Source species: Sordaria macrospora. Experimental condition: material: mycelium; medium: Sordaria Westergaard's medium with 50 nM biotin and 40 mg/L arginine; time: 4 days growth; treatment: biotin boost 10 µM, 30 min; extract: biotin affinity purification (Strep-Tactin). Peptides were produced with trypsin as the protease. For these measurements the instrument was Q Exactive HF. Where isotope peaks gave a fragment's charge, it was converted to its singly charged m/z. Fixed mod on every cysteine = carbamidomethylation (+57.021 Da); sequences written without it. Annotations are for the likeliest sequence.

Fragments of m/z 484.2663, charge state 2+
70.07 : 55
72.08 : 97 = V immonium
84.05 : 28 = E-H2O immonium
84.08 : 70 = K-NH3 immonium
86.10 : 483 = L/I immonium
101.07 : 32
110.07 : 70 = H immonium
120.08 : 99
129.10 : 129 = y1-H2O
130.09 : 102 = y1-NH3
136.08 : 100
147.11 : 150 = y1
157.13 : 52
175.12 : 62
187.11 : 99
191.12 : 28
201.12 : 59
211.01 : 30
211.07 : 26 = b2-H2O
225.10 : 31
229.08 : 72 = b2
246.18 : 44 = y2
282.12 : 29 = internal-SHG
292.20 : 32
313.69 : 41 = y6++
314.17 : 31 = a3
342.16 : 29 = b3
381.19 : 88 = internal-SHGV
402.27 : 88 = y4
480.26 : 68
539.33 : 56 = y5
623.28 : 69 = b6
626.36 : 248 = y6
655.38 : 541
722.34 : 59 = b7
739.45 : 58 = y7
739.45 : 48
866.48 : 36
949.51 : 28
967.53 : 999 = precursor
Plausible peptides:
#1 [Formyl]-EAISHGVVK (75%)
Precursor neutral mass: 966.518 Da